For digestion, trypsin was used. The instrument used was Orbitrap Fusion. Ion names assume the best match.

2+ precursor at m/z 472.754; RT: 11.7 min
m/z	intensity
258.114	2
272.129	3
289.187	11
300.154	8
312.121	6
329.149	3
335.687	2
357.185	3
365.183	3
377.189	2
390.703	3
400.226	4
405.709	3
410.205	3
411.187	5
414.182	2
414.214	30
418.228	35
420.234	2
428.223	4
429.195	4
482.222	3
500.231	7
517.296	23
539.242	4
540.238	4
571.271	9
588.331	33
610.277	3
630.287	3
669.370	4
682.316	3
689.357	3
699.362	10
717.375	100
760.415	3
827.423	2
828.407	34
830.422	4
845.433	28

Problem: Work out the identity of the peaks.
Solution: 289.187 [y3] | 300.154 [internal EAV] | 410.205 [b4-H2O] | 411.187 [b4-NH3] | 414.214 [y8-H2O^2] | 418.228 [y4] | 429.195 [internal EAVE] | 517.296 [y5] | 588.331 [y6] | 699.362 [y7-H2O] | 717.375 [y7] | 827.423 [y8-H2O] | 828.407 [y8-NH3] | 845.433 [y8]

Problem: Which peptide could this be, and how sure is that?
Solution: VQEAVEAAK
Match confidence: 0.99

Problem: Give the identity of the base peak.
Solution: mz=717.375; ion=y7; description=the last 7 residues (EAVEAAK), charge 1+